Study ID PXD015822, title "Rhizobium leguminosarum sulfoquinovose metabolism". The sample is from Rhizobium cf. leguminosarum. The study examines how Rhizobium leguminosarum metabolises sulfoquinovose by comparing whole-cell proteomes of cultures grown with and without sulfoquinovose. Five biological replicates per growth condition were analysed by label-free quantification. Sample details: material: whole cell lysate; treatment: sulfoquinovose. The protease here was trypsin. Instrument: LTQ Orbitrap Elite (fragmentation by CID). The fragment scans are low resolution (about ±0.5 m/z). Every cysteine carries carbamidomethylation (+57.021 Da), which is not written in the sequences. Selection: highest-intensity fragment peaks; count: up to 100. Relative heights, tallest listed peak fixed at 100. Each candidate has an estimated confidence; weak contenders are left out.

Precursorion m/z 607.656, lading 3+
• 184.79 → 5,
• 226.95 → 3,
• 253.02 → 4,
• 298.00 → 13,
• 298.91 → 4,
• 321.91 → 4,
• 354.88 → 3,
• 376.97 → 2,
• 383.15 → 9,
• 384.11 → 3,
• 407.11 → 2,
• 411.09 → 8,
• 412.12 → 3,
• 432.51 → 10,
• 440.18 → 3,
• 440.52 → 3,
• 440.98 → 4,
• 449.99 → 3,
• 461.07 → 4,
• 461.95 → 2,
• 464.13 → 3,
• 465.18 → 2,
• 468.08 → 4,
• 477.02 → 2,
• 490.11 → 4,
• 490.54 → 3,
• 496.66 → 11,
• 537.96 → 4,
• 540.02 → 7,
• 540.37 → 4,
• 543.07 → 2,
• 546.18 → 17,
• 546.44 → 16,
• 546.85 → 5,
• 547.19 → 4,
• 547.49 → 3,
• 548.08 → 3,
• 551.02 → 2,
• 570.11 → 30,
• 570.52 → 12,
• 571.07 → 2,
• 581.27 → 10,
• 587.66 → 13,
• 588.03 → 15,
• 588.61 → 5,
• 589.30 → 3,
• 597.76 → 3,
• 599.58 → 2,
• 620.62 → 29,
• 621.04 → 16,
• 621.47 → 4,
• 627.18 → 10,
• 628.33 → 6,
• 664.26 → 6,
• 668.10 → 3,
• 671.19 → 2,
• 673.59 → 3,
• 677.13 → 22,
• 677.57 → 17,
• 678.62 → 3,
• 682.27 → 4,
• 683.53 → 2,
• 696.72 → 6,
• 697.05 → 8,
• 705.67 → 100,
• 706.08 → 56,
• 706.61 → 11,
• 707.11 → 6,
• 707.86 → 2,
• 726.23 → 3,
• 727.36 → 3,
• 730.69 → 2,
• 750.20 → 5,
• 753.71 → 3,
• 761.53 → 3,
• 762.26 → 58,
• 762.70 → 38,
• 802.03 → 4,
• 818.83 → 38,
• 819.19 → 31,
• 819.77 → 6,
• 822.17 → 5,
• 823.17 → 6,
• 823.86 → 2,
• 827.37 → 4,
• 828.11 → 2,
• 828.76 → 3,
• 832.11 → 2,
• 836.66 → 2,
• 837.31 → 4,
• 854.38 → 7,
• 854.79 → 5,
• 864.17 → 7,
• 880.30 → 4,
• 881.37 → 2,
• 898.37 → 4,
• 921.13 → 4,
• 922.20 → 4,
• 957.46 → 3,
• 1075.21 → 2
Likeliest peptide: IAILGLTFKPNTDDM(ox)R
Estimated confidence: 99%
Competing matches: none found
Chemical formula: C80H133N21O25S; Calculated mass: 1819.9502 Da; Explained intensity: 42%; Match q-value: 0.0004; Residues whose order the peaks leave open: I1-A2, P10-D14, M15-R16
Fragment ions:
- y2, 321.91
- y7, 864.17
- y7^2, 432.51
- y8^2, 496.66
- y9^2, 570.52
- y10^2, 620.62
- y11^2, 677.13
- y12^2, 705.67
- y13^2, 762.26
- y14^2, 818.83
- y14^3, 546.18
- b3, 298.00
- b4, 411.09
- b5, 468.08
- b6, 581.27
- b7, 682.27
- b9, 957.46
- a4, 383.15
- b4 iso1, 412.12